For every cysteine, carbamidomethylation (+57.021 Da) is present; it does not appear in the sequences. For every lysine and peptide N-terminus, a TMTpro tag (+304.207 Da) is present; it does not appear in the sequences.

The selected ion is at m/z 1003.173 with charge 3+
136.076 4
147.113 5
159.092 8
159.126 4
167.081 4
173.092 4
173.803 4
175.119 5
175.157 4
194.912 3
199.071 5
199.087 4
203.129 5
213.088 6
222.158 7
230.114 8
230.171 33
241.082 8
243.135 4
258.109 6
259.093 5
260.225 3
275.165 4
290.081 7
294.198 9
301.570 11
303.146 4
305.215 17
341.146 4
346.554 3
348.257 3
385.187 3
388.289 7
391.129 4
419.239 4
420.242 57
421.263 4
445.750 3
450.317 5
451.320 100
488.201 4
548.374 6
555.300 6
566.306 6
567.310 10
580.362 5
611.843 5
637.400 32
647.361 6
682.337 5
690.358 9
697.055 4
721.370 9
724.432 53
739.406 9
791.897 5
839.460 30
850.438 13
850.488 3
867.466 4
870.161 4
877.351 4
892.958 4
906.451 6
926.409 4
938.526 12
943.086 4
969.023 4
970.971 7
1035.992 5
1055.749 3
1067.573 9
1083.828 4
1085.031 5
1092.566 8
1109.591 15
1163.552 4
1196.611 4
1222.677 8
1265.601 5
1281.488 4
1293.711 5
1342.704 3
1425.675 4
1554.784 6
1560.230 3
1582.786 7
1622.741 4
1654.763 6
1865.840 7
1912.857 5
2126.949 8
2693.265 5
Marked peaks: 451.320 y1 +K, 637.400 y2 +W, 724.432 y3 +S, 839.460 y4 +D, 938.526 y5 +V, 1067.573 y6 +E, 1196.611 y7 +E, 420.242 b1 +D, 739.406 b3 +YR, 867.466 b4 +Q, 1109.591 b6 +LE, 555.300 b6++, 1222.677 b7 +L, 611.843 b7++, 1293.711 b8 +A, 647.361 b8++, 1582.786 b10 +CE, 791.897 b10++, 906.451 b12++ +TQ, 970.971 b13++ +E, 1085.031 b15++ +EV, 850.438 b4-NH3, 1092.566 b6-NH3, 1554.784 a10, 230.114 TQ internal, 241.082 EE-H2O internal, 243.135 LE internal, 258.109 QE internal, 259.093 EE internal, 290.081 CE internal, 391.129 CET internal, 488.201 ETQE internal, 136.076 immonium Y, 159.092 immonium W, 305.215 intact tag
Possible sequences:
- DYRQLELACETQEEVDSWK (99%)
Calculated monoisotopic mass: 3006.4890 Da; Share of listed intensity explained: 61%; Bonds covered: 14 of 18; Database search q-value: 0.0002; Protein match: Dynamin-1 (Dnm1, P21575); Protein's organism: Rattus norvegicus; Precursor neutral mass: 3006.497 Da; Residues the ladder does not order: Y2-R3, L5-E6, C9-E10, T11-Q12

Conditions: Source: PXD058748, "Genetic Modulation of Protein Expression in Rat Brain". Organism of origin: Rattus norvegicus. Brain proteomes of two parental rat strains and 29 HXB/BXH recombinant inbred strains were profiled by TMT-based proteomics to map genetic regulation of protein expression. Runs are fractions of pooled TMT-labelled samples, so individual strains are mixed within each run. Recorded for this sample: material: whole brain. The sample was digested using trypsin. Spectra were recorded on Orbitrap Fusion using HCD fragmentation.